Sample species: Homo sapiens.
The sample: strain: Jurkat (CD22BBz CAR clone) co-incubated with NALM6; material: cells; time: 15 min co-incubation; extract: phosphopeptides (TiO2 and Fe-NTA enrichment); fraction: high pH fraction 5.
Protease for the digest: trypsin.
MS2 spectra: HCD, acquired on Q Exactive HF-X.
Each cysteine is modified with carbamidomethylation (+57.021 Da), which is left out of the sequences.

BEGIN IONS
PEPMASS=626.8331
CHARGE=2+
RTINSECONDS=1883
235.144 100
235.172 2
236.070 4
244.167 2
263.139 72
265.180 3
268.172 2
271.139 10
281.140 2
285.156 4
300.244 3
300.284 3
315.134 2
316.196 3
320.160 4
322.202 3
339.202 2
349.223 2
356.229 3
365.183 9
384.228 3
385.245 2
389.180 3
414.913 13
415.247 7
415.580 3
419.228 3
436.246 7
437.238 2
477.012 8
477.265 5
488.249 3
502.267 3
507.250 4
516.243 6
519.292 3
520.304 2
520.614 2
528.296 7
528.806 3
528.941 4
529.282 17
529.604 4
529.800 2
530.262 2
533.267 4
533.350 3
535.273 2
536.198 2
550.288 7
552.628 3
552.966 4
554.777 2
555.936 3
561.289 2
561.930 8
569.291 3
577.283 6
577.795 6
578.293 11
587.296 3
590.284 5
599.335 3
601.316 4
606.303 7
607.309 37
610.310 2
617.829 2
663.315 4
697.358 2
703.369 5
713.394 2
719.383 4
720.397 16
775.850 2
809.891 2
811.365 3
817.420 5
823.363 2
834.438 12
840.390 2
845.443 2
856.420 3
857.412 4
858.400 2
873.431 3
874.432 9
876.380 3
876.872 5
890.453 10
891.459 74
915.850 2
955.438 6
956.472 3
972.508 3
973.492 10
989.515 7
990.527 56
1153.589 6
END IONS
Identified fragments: a2 (235.14), y9 (891.46), b2 (263.14), y10 (990.53), y6 (607.31), y7 (720.40), y8 (834.44), VGN internal (271.14), y10-NH3 (973.49), y9-NH3 (874.43), y5 (550.29), y4 (436.25), b5-NH3 (516.24), y11 (1153.59), b8 (817.42), y6-NH3 (590.28), b5 (533.27), YVG internal (320.16), GNL internal (285.16), y3 (322.20), b4 (419.23), y2 (265.18), parent-H2O^2+ (617.83)
Best candidate: VYVGNLGNNGNK[Label:2H(4)], 0.99
Modified residues: a SILAC label on K12
Chemical formula: C53H81[2H]4N17O18
Calculated mass: 1251.6510 Da
Mass error: +0.6 ppm
Intensity explained: 60%
Bond coverage: 10 of 11
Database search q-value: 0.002
Protein's organism: Homo sapiens
Precursor neutral mass: 1251.652 Da